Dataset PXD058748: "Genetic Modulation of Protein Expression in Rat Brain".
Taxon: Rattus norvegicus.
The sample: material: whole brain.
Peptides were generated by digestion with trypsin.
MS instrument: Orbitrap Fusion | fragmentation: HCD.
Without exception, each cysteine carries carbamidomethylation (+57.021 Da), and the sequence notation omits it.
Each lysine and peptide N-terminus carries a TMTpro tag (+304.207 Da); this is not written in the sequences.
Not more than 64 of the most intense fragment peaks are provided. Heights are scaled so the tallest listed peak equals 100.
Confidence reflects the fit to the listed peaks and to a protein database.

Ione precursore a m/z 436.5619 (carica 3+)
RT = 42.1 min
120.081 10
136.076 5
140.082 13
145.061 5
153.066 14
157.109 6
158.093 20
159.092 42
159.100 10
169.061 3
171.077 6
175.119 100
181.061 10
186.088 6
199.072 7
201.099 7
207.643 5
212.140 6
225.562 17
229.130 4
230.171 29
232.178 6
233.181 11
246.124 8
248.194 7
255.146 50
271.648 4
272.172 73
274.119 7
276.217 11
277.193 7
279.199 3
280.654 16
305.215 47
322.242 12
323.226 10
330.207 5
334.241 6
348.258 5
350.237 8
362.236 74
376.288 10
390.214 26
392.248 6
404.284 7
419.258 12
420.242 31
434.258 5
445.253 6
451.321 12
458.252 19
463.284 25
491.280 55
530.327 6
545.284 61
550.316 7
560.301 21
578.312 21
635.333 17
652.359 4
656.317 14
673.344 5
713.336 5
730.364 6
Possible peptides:
1) GESGQSWPR | very strong, 99%
PTMs: only the fixed ones
Molecular formula: C50[13C]7H87N15[15N]2O18
Theoretical neutral mass: 1306.6591 Da
Error: +3.7 ppm
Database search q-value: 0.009
From protein: Prostaglandin E synthase 3 (Ptges3, P83868)
Residues: 80-88
Taxon: Rattus norvegicus
Measured neutral mass: 1306.664 Da
Order not shown by the fragments: none
What each peak is:
175.12 y1
272.17 y2
458.25 y3
545.28 y4
673.34 y5
730.36 y6
362.24 b1
491.28 b2
578.31 b3
635.33 b4
157.11 y1-H2O
158.09 y1-NH3
255.15 y2-NH3
656.32 y5-NH3
713.34 y6-NH3
560.30 b3-H2O
334.24 a1
463.28 a2
550.32 a3
145.06 int(SG)
186.09 int(GQ)
246.12 int(SW-CO)
274.12 int(SW)
159.09 imm(W)
305.22 intact tag